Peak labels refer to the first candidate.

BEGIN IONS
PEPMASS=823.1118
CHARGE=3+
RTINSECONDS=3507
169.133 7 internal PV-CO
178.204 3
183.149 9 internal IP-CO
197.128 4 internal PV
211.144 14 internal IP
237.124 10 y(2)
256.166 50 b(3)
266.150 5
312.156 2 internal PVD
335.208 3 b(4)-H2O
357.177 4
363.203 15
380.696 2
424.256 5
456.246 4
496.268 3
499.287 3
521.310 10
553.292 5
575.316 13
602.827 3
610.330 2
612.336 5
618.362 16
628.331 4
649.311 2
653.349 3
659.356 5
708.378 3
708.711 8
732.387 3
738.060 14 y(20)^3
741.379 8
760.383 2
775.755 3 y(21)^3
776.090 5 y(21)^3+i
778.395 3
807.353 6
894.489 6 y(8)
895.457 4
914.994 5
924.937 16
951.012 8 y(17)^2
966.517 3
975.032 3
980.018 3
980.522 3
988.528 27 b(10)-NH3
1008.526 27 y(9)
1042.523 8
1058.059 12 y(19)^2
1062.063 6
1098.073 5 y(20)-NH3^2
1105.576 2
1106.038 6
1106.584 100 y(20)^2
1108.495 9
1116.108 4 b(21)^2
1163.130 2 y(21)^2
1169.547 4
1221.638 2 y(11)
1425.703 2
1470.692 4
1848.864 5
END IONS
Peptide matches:
#1 AAIPVDNARPLQNVNGRPVTFFA	0.90
Precursor mass error: +0.2 ppm
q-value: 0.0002
Observed mass: 2466.314 Da
Order taken from the database: V5-D6, N7-Q12, N13-V14, G16-F21, F22-A23

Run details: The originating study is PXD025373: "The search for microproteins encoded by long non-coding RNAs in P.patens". The biological material was derived from Physcomitrium patens. Sample details: material: gametophore; extract: endogenous peptides. The workflow contained no protease digestion step. The instrument was Q Exactive HF, and the fragmentation method was HCD.